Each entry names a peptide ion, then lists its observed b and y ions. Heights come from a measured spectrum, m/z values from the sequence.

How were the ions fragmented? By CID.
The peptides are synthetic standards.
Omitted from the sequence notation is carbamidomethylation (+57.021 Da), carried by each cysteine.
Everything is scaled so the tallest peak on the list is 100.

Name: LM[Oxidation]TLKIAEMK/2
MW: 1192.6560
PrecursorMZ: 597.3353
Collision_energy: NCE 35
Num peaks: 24
261.127 24 b2
278.153 68 y2
296.162 2 y5(2+)
302.180 2 b5(2+)
360.210 5 y6(2+)
362.174 13 b3
394.241 7 b7(2+)
407.196 11 y3
458.762 16 b8(2+)
467.276 23 y8(2+)
475.258 22 b4
478.233 25 y4
524.282 16 b9(2+)
540.793 45 y9(2+)
591.317 26 y5
603.353 4 b5
716.438 18 b6
719.412 21 y6
787.475 13 b7
832.496 22 y7
916.517 100 b8
933.544 76 y8
1047.558 51 b9
1080.579 1 y9

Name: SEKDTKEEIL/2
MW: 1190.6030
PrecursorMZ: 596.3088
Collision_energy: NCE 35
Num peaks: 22
217.082 10 b2
245.186 6 y2
281.129 1 b5(2+)
345.177 5 b3
374.229 1 y3
409.698 4 b7(2+)
424.224 1 y7(2+)
460.204 17 b4
474.219 14 b8(2+)
488.271 56 y8(2+)
503.271 6 y4
530.761 100 b9(2+)
552.793 4 y9(2+)
561.251 16 b5
631.366 6 y5
689.346 11 b6
732.414 13 y6
818.389 6 b7
847.441 23 y7
947.432 18 b8
975.536 9 y8
1060.516 6 b9

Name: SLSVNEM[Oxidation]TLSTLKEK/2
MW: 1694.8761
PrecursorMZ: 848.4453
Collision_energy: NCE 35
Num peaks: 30
276.155 12 y2
288.155 3 b3
387.224 2 b4
404.250 10 y3
460.277 2 y8(2+)
501.267 2 b5
517.334 14 y4
598.316 3 y10(2+)
618.382 17 y5
630.309 3 b6
655.337 18 y11(2+)
705.414 64 y6
748.387 100 y13(2+)
775.393 10 b14(2+)
777.345 2 b7
804.929 30 y14(2+)
818.498 22 y7
878.392 1 b8
919.546 20 y8
991.477 3 b9
1066.581 28 y9
1078.509 3 b10
1179.556 1 b11
1195.624 18 y10
1292.640 6 b12
1309.667 35 y11
1408.735 5 y12
1420.735 12 b13
1495.767 5 y13
1549.778 15 b14

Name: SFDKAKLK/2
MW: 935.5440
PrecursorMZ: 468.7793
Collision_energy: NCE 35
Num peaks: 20
147.113 10 y1
230.168 1 y4(2+)
235.108 31 b2
239.618 1 b4(2+)
260.197 17 y2
275.137 1 b5(2+)
294.216 8 y5(2+)
339.184 1 b6(2+)
350.135 26 b3
351.729 32 y6(2+)
388.292 10 y3
395.727 5 b7(2+)
425.263 16 y7(2+)
478.230 11 b4
549.267 26 b5
587.424 51 y5
677.362 28 b6
702.451 100 y6
790.446 63 b7
849.519 1 y7

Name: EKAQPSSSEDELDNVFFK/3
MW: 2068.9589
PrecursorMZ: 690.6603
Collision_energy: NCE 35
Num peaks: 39
221.128 1 y3(2+)
229.124 2 b4(2+)
258.145 2 b2
294.181 9 y2
329.182 2 b3
385.198 1 y6(2+)
408.198 1 b8(2+)
441.250 15 y3
457.241 5 b4
506.261 7 y8(2+)
530.233 10 b10(2+)
540.318 5 y4
554.293 4 b5
563.774 4 y9(2+)
594.754 5 b11(2+)
628.296 10 y10(2+)
641.325 7 b6
651.296 9 b12(2+)
654.361 16 y5
671.812 29 y11(2+)
708.810 4 b13(2+)
728.357 13 b7
758.844 3 y13(2+)
769.388 13 y6
807.370 22 y14(2+)
815.366 13 b15(2+)
815.389 13 b8
871.399 5 y15(2+)
882.472 8 y7
888.900 100 b16(2+)
906.918 9 y16(2+)
944.432 5 b9
1011.515 5 y8
1059.459 3 b10
1126.542 4 y9
1188.501 1 b11
1255.584 1 y10
1301.586 1 b12
1342.616 1 y11

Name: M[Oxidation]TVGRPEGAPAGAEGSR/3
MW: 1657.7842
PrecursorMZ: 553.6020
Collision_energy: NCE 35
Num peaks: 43
175.119 1 y1
224.611 1 y4(2+)
249.090 6 b2
260.130 1 y5(2+)
262.151 1 y2
281.144 1 b5(2+)
288.640 1 y6(2+)
319.172 6 y3
324.159 1 y7(2+)
329.671 1 b6(2+)
348.159 4 b3
372.685 100 y8(2+)
394.192 1 b7(2+)
405.180 1 b4
408.204 2 y9(2+)
422.703 1 b8(2+)
436.715 1 y10(2+)
448.215 6 y4
458.221 16 b9(2+)
506.748 5 b10(2+)
519.252 7 y5
542.266 24 b11(2+)
549.762 1 y12(2+)
570.777 3 b12(2+)
576.274 30 y6
606.296 3 b13(2+)
627.813 2 y13(2+)
647.311 12 y7
656.324 34 y14(2+)
670.817 4 b14(2+)
699.328 1 b15(2+)
705.858 44 y15(2+)
744.363 29 y8
756.382 6 y16(2+)
787.377 1 b7
815.401 1 y9
844.398 1 b8
872.422 2 y10
915.435 24 b9
1001.465 1 y11
1083.525 1 b11
1098.517 1 y12
1140.547 1 b12

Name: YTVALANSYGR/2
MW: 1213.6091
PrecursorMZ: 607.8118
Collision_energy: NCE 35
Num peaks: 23
175.119 1 y1
232.140 9 y2
265.118 12 b2
334.162 1 y6(2+)
364.187 6 b3
395.204 14 y3
426.222 1 y8(2+)
435.224 18 b4
475.756 28 y9(2+)
482.236 21 y4
526.280 5 y10(2+)
548.308 23 b5
596.279 54 y5
619.345 8 b6
667.316 100 y6
733.388 9 b7
780.400 47 y7
820.420 5 b8
851.437 44 y8
950.505 26 y9
983.483 5 b9
1040.505 5 b10
1051.553 1 y10

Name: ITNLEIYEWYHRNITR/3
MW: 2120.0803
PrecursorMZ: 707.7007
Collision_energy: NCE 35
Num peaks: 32
215.139 2 b2
252.150 1 y4(2+)
276.167 1 y2
329.182 3 b3
330.201 2 y5(2+)
389.251 1 y3
398.730 1 y6(2+)
442.266 3 b4
480.262 3 y7(2+)
503.294 1 y4
571.309 4 b5
573.302 6 y8(2+)
637.823 7 y9(2+)
659.395 1 y5
684.393 3 b6
719.355 26 y10(2+)
731.854 1 b11(2+)
775.897 40 y11(2+)
809.904 2 b12(2+)
840.418 65 y12(2+)
847.456 4 b7
896.960 26 y13(2+)
923.468 1 b14(2+)
953.982 100 y14(2+)
959.517 1 y7
976.499 1 b8
1004.505 35 y15(2+)
1145.596 1 y8
1162.578 1 b9
1274.639 1 y9
1325.641 1 b10
1462.700 1 b11

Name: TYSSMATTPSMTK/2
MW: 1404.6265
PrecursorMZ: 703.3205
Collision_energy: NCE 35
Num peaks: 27
248.160 3 y2
265.118 17 b2
332.670 1 y6(2+)
352.150 5 b3
379.201 3 y3
383.194 1 y7(2+)
439.182 2 b4
466.233 3 y4
484.233 1 y9(2+)
563.286 79 y5
570.223 13 b5
571.265 7 y11(2+)
641.260 14 b6
652.797 4 y12(2+)
664.333 53 y6
742.308 8 b7
765.381 76 y7
836.418 100 y8
843.355 16 b8
940.408 1 b9
967.459 22 y9
1027.440 2 b10
1054.491 21 y10
1141.523 75 y11
1158.481 4 b11
1259.528 4 b12
1304.586 1 y12

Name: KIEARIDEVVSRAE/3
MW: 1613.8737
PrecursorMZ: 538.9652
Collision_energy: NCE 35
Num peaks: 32
186.118 1 b3(2+)
188.103 1 y3(2+)
219.098 1 y2
242.186 2 b2
281.153 1 y5(2+)
356.229 1 b6(2+)
371.229 2 b3
375.199 5 y3
395.209 1 y7(2+)
413.743 11 b7(2+)
442.266 1 b4
462.231 7 y4
478.264 3 b8(2+)
509.264 1 y9(2+)
527.798 9 b9(2+)
561.299 9 y5
577.332 3 b10(2+)
587.315 2 y10(2+)
598.367 1 b5
620.848 1 b11(2+)
622.833 12 y11(2+)
660.367 6 y6
687.355 43 y12(2+)
711.451 1 b6
734.418 21 b13(2+)
743.897 100 y13(2+)
789.410 10 y7
826.478 1 b7
904.437 1 y8
955.521 1 b8
1017.521 1 y9
1054.589 1 b9

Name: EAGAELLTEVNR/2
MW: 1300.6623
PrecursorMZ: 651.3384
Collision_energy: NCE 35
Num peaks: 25
201.087 2 b2
258.108 5 b3
289.162 16 y2
329.146 3 b4
366.206 1 y6(2+)
388.230 22 y3
458.188 7 b5
487.269 1 y8(2+)
517.273 38 y4
522.788 1 y9(2+)
551.299 2 y10(2+)
571.272 16 b6
586.817 2 y11(2+)
618.321 100 y5
684.356 23 b7
731.405 76 y6
785.404 9 b8
844.489 46 y7
914.447 7 b9
973.531 23 y8
1013.515 8 b10
1044.568 2 y9
1101.590 7 y10
1127.558 7 b11
1172.627 1 y11

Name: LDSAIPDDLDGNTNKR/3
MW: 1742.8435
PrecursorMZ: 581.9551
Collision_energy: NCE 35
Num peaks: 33
175.119 1 y1
209.132 1 y3(2+)
229.118 6 b2
303.214 1 y2
316.150 1 b3
345.188 1 y6(2+)
387.187 3 b4
402.702 1 y7(2+)
417.257 1 y3
459.244 1 y8(2+)
500.271 45 b5
516.757 1 y9(2+)
518.305 1 y4
574.271 1 y10(2+)
597.324 1 b6
622.797 100 y11(2+)
632.347 1 y5
679.339 23 y12(2+)
689.369 1 y6
712.351 1 b7
714.857 8 y13(2+)
758.374 57 y14(2+)
785.373 1 b15(2+)
804.396 1 y7
815.887 7 y15(2+)
827.378 1 b8
917.480 1 y8
940.462 1 b9
1032.507 1 y9
1055.489 1 b10
1226.554 1 b12
1244.587 1 y11
1441.644 1 b14

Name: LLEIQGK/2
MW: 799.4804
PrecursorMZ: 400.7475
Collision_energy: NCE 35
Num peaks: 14
147.113 1 y1
204.134 2 y2
223.142 1 y4(2+)
227.175 34 b2
287.663 1 y5(2+)
332.193 2 y3
344.205 1 y6(2+)
356.218 6 b3
445.277 11 y4
469.302 1 b4
574.320 100 y5
597.361 1 b5
654.382 1 b6
687.404 8 y6